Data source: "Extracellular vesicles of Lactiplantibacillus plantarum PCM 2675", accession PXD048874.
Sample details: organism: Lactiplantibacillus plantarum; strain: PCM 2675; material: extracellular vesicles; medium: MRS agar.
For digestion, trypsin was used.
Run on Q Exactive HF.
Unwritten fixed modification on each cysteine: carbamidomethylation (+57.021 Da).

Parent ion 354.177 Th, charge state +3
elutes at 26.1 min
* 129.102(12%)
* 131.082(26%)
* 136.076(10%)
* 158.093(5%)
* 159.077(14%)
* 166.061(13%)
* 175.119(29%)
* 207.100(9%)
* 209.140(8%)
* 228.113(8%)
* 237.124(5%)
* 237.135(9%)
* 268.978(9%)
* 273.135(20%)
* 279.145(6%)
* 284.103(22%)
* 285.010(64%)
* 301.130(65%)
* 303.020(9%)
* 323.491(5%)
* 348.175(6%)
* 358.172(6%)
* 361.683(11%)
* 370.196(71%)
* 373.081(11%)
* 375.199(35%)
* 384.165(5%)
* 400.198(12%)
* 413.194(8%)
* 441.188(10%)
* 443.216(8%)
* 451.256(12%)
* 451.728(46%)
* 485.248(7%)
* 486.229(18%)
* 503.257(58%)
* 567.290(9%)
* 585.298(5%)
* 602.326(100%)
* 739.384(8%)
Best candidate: GTYHVQAER (firm, 99%)
Share of listed intensity explained: 74%
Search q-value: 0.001
Residues whose order the peaks leave open: G1-T2, A7-E8
Ions assigned: y1 at 175.119, y3 at 375.199, y4 at 503.257, y5 at 602.326, y6 at 739.384, y6^2+ at 370.196, y7^2+ at 451.728, b2 at 159.077, y1-17 at 158.093, y3-17 at 358.172, y4-18 at 485.248, y4-17 at 486.229, y5-17 at 585.298, y6-17^2+ at 361.683, y7-17^2+ at 443.216, b4-18 at 441.188, a2 at 131.082, precursor-18^3+ at 348.175, internal HV-28 at 209.140, internal HV at 237.135, internal YH-28 at 273.135, internal YH at 301.130, internal YHV at 400.198, immonium Y at 136.076